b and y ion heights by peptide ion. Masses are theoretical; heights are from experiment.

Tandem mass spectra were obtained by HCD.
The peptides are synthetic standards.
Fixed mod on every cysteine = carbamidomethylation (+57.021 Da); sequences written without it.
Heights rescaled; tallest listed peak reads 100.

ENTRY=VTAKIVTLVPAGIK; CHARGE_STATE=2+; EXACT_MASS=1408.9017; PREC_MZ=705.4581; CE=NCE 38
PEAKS
147.113  14.0 y1
201.123  10.0 b2
260.197  3.0 y2
317.218  12.0 y3
388.255  5.0 y4
400.255  9.0 b4
485.308  100.0 y5
513.340  20.0 b5
569.882  2.0 y11^2+
584.377  12.0 y6
612.408  5.0 b6
697.461  6.0 y7
713.456  3.0 b7
798.508  18.0 y8
826.540  5.0 b8
897.577  24.0 y9
925.608  2.0 b9
1010.661  11.0 y10
1138.756  1.0 y11

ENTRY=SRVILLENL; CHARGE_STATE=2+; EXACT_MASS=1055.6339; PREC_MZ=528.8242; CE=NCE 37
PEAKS
132.102  18.0 y1
244.140  8.0 b2
246.145  15.0 y2
343.209  7.0 b3
456.293  31.0 b4
569.377  100.0 b5
682.461  61.0 b6
811.504  57.0 b7
925.547  22.0 b8

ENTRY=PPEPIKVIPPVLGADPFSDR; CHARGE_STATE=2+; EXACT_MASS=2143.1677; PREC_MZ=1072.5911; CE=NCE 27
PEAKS
175.119  13.0 y1
324.155  11.0 b3
534.292  6.0 b5
621.299  100.0 y5
662.387  12.0 b6
761.456  9.0 b7
864.385  2.0 y8
874.540  56.0 b8
911.017  9.0 y17^2+
975.538  6.0 y18^2+
1024.065  12.0 y19^2+
1173.590  2.0 y11
1270.643  65.0 y12
1383.727  18.0 y13
1482.795  14.0 y14
1523.883  57.0 b15
1610.890  5.0 y15
1821.027  5.0 y17
1970.063  7.0 b19

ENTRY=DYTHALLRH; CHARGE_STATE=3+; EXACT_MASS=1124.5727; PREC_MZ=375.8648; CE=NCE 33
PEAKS
156.077  56.0 y1
213.135  2.0 y3^2+
269.677  5.0 y4^2+
279.098  5.0 b2
305.195  46.0 y5^2+
312.178  17.0 y2
373.725  82.0 y6^2+
424.248  45.0 y7^2+
425.262  37.0 y3
505.780  5.0 y8^2+
517.204  2.0 b4
538.346  36.0 y4
588.241  2.0 b5
609.383  100.0 y5
746.442  5.0 y6

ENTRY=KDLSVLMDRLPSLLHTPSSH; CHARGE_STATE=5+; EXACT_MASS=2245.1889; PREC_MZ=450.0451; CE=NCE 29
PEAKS
156.077  28.0 y1
214.100  1.0 y4^2+
243.109  7.0 y2
244.129  11.0 b2
264.624  1.0 y5^2+
330.141  4.0 y3
333.154  21.0 y6^2+
357.213  9.0 b3
389.696  5.0 y7^2+
427.194  33.0 y4
444.245  29.0 b4
446.238  2.0 y8^2+
448.918  4.0 y12^3+
487.260  23.0 y13^3+
489.754  3.0 y9^2+
528.241  22.0 y5
529.787  3.0 b9^2+
530.940  100.0 y14^3+
538.280  5.0 y10^2+
543.314  59.0 b5
568.635  42.0 y15^3+
586.329  2.0 b10^2+
656.398  6.0 b6
665.300  11.0 y6
730.386  1.0 y13^2+
778.384  2.0 y7
795.906  1.0 y14^2+

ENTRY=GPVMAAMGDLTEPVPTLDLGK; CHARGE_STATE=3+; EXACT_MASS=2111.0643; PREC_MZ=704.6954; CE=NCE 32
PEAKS
147.113  54.5 y1
155.081  60.6 b2
204.134  33.3 y2
254.150  63.6 b3
317.218  54.5 y3
385.190  24.2 b4
432.245  48.5 y4
456.228  24.2 b5
527.265  33.3 b6
658.305  33.3 b7
743.430  100.0 y7
830.354  66.7 b9
842.498  24.2 y8
939.551  97.0 y9
943.438  18.2 b10
1044.485  18.2 b11
1173.528  24.2 b12

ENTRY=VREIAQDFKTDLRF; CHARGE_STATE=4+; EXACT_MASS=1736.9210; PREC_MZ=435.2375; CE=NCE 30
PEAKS
166.086  2.0 y1
193.113  4.0 b3^2+
256.177  9.0 b2
285.174  3.0 b5^2+
322.187  5.0 y2
349.203  1.0 b6^2+
385.219  54.0 b3
390.224  22.0 y6^2+
435.271  100.0 y3
463.758  29.0 y7^2+
498.303  72.0 b4
521.272  34.0 y8^2+
546.958  4.0 y13^3+
550.298  14.0 y4
569.341  40.0 b5
585.301  15.0 y9^2+
620.820  17.0 y10^2+
651.346  49.0 y5
697.399  1.0 b6
779.441  16.0 y6
926.509  7.0 y7
1041.536  4.0 y8

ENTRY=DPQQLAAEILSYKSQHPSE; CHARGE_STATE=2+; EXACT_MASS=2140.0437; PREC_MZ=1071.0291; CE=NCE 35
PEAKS
148.060  2.0 y1
213.087  15.0 b2
235.092  10.0 y2
332.145  44.0 y3
341.146  32.0 b3
469.204  100.0 y4
582.288  54.0 b5
597.263  4.0 y5
653.325  28.0 b6
684.295  18.0 y6
724.362  15.0 b7
812.390  18.0 y7
853.405  15.0 b8
900.960  2.0 y16^2+
905.460  2.0 b16^2+
966.489  6.0 b9
975.453  11.0 y8
1013.516  7.0 y18^2+
1062.485  22.0 y9
1175.569  15.0 y10
1288.653  7.0 y11
1417.696  3.0 y12
1488.733  3.0 y13

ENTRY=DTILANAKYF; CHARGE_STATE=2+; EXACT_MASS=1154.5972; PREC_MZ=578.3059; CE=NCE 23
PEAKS
166.086  37.0 y1
217.082  28.0 b2
329.150  25.0 y2
330.166  52.0 b3
413.727  6.0 y7^2+
414.235  3.0 b8^2+
443.250  28.0 b4
457.245  11.0 y3
470.269  26.0 y8^2+
495.766  8.0 b9^2+
514.287  14.0 b5
528.282  10.0 y4
628.330  3.0 b6
642.325  41.0 y5
699.367  16.0 b7
713.362  100.0 y6
826.446  92.0 y7
827.462  41.0 b8
939.530  20.0 y8
990.525  37.0 b9

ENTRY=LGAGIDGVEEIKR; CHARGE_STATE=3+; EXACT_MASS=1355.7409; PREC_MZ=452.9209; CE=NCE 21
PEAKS
171.113  19.0 b2
175.119  1.0 y1
242.150  5.0 b3
299.171  3.0 b4
412.255  1.0 b5
415.740  5.0 y7^2+
473.254  15.0 y8^2+
529.796  7.0 y9^2+
545.341  1.0 y4
558.306  32.0 y10^2+
593.825  53.0 y11^2+
622.336  100.0 y12^2+
674.383  3.0 y5
830.473  2.0 y7
945.500  3.0 y8

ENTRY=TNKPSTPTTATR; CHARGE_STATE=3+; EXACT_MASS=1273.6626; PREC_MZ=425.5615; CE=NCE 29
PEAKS
175.119  16.0 y1
216.098  14.0 b2
224.629  3.0 y4^2+
276.167  11.0 y2
315.166  5.0 b6^2+
323.680  60.0 y6^2+
344.193  8.0 b3
347.204  37.0 y3
363.693  3.0 b7^2+
374.203  3.0 y7^2+
441.246  3.0 b4
448.251  100.0 y4
466.246  5.0 y9^2+
528.278  6.0 b5
530.293  8.0 y10^2+
549.299  75.0 y5
629.325  35.0 b6
646.352  60.0 y6
827.426  1.0 b8
834.432  1.0 y8
931.484  10.0 y9